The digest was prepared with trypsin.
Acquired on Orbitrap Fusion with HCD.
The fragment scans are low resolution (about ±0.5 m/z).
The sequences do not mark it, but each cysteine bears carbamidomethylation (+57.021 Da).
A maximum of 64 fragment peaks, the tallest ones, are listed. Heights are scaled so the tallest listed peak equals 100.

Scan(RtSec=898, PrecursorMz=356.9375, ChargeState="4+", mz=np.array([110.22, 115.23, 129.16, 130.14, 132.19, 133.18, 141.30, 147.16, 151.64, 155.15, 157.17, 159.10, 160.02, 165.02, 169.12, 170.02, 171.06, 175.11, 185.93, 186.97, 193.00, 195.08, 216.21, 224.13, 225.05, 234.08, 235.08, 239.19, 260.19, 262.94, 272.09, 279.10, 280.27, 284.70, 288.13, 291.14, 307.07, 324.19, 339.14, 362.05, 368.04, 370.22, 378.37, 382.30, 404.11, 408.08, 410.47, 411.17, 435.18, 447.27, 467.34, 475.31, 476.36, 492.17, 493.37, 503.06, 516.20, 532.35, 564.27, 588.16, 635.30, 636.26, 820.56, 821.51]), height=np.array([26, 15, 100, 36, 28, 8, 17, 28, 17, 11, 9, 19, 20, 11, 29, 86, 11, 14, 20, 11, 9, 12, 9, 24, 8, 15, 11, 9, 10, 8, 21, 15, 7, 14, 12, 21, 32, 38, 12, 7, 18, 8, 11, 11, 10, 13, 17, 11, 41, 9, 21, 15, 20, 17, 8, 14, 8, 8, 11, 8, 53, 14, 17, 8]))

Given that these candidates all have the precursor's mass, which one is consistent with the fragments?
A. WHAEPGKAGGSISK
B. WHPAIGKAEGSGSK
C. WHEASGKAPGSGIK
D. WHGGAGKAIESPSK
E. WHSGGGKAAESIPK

WHPAIGKAEGSGSK, candidate B. The b and y ions that match come to 8 for A, 16 for B, 11 for C, 4 for D and 9 for E.

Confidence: confident
Identified fragments:
y1 147.16
y2 234.08
y3 291.14
y5 435.18
y6 564.27
y7 635.30
y8^2 382.30
y9^2 411.17
y10^2 467.34
y11^2 503.06
b2 324.19
b4 492.17
y1-H2O 129.16
H immonium 110.22
W immonium 159.10
b4 13C 493.37
y7 13C 636.26